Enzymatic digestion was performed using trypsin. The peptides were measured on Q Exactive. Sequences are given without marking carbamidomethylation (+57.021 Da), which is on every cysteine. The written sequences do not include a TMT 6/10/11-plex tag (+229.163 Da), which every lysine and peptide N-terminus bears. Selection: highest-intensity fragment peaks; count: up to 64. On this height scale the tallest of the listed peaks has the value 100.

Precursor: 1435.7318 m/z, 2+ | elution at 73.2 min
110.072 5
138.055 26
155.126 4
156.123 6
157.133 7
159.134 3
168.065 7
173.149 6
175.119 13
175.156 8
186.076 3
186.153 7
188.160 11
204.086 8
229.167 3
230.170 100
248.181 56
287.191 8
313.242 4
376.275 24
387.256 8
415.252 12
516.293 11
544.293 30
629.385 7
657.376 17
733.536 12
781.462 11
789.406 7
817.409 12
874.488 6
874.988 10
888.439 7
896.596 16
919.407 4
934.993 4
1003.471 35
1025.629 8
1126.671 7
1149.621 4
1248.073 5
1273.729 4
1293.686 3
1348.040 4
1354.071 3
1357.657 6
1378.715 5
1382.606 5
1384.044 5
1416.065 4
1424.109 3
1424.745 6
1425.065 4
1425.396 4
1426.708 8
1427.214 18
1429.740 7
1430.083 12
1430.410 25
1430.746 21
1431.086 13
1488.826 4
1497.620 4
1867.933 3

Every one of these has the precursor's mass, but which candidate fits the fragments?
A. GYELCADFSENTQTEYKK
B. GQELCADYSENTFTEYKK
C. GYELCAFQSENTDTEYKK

B; GQELCADYSENTFTEYKK.

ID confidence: secure
Fragment annotation: tag ion at 230.170, b7 at 1003.471, b3 at 544.293, y1 at 376.275, parent-NH3++ at 1427.214, b4 at 657.376, y3 at 896.596, y2 at 733.536, b2 at 415.252, b5 at 817.409, a3 at 516.293, b1 at 287.191, a2 at 387.256, parent-H2O++ at 1426.708, y4 at 1025.629, y5 at 1126.671, b6 at 888.439, a4 at 629.385, b10 at 1382.606, b17++ at 1248.073, y8 at 1488.826